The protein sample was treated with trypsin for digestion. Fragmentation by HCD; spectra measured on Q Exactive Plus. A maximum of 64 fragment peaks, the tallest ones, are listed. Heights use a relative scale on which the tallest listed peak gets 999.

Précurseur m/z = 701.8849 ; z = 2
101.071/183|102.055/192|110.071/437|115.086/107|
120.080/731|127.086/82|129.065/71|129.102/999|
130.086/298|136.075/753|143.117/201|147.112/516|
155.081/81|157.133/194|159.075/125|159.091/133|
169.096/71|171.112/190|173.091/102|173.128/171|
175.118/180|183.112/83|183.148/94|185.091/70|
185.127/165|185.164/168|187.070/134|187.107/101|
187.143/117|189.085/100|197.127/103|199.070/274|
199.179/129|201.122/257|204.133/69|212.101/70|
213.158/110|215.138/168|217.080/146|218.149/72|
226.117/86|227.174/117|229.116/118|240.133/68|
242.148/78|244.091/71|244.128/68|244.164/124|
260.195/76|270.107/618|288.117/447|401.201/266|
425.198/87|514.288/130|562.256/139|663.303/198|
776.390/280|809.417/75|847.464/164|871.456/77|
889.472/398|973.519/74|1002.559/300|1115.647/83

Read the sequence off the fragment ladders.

The precursor appears at m/z 701.8849 with charge 2+; its neutral mass is 1401.755 Da.

y ladder, starting at 19.018 for water plus a proton, read from the C-terminus:
y1 147.112: +128.094 = K
y3 425.198: +278.086 = a gap that fits D + Y, or M + M(+15.99) (order open)
y4 562.256: +137.058 = H
y5 663.303: +101.047 = T
y6 776.390: +113.087 = L/I
y7 889.472: +113.082 = L/I
y8 1002.559: +113.087 = L/I
y9 1115.647: +113.088 = L/I
From the last y ion to the intact peptide (MH+): 287.12 = a gap that fits T + W (order open)

Here is the b series, read from the N-terminus and starting from a proton (1.007):
b2 217.080: +216.073 = a gap that fits D + T, or E + S (order open)
b3 288.117: +71.037 = A
b4 401.201: +113.084 = L/I
b5 514.288: +113.087 = L/I

So far the sequence reads {216.073}ALLLLTH{278.086}K, with masses in place of the unread parts. Each L may be isoleucine.

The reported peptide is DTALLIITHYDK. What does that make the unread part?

216.073: DT, 216.075 by calculation
278.086: YD, 278.090 by calculation
The whole peptide comes to 1401.750 Da, against 1401.755 measured.

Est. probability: 99%
Ion assignments: 147.112 y1, 425.198 y3, 562.256 y4, 663.303 y5, 776.390 y6, 889.472 y7, 1002.559 y8, 1115.647 y9, 217.080 b2, 288.117 b3, 401.201 b4, 514.288 b5, 129.102 y1-H2O, 130.086 y1-NH3, 244.128 y2-H2O, 871.456 y7-H2O, 199.070 b2-H2O, 270.107 b3-H2O, 189.085 a2, 155.081 internal TA-H2O, 157.133 internal AL-CO, 173.091 internal TA, 185.127 internal AL, 187.143 internal IT-CO, 197.127 internal IT-H2O, 199.179 internal LL-CO, 215.138 internal IT, 227.174 internal LL, 110.071 immonium H, 136.075 immonium Y